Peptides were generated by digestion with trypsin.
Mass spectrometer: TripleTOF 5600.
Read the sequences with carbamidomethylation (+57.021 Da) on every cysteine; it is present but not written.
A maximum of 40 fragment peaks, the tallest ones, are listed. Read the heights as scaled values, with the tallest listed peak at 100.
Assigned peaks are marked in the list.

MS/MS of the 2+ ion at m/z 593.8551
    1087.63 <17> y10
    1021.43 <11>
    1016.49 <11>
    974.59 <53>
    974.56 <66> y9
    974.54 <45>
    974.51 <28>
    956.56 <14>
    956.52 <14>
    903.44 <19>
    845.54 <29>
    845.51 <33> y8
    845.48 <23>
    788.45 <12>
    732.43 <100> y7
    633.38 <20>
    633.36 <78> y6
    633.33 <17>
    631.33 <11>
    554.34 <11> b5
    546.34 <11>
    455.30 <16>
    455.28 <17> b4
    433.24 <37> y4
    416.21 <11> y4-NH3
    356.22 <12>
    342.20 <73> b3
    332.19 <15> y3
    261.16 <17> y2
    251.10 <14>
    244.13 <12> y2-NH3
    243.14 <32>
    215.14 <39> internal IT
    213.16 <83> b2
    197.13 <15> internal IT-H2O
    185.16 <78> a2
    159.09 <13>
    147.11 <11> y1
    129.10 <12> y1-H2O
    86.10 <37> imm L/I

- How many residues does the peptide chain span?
  The peptide is 11 residues long.

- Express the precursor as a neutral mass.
  1185.696 Da; that is (m/z − 1.00728) times 2.

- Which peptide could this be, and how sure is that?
  1) VLELVSITANK, 99%